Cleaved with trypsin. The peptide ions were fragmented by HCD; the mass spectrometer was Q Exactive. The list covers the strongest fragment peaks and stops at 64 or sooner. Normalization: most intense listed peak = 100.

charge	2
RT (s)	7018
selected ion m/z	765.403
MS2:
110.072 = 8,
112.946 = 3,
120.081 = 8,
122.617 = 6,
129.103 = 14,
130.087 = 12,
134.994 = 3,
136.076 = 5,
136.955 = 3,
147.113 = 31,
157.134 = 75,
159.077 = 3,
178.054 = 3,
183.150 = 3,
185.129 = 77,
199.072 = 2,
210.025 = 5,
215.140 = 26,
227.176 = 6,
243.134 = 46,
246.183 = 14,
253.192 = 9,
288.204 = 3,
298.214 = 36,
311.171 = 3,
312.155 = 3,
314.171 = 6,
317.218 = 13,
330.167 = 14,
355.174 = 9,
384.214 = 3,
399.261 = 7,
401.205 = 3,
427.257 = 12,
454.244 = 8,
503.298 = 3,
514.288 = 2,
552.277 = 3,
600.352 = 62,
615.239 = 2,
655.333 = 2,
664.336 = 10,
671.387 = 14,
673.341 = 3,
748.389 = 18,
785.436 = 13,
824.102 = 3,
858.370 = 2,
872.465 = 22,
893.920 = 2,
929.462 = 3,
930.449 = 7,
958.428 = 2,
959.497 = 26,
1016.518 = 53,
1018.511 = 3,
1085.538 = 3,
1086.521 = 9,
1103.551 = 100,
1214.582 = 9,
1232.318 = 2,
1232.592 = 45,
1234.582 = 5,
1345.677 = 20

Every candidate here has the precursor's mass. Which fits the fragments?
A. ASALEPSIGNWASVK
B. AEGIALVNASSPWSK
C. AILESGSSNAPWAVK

C

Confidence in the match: 99%
Ions assigned:
y1: 147.113
y2: 246.183
y3: 317.218
y4: 503.298
y5: 600.352
y6: 671.387
y7: 785.436
y8: 872.465
y9: 959.497
y10: 1016.518
y11: 1103.551
y11++: 552.277
y12: 1232.592
y13: 1345.677
y13++: 673.341
b2: 185.129
b3: 298.214
b4: 427.257
b5: 514.288
b10: 930.449
y1-H2O: 129.103
y1-NH3: 130.087
y11-H2O: 1085.538
y11-NH3: 1086.521
y12-H2O: 1214.582
y13-H2O++: 664.336
a2: 157.134
a4: 399.261
LE-CO internal: 215.140
IL internal: 227.176
LE internal: 243.134
LES-H2O internal: 312.155
LES internal: 330.167
PWAV internal: 454.244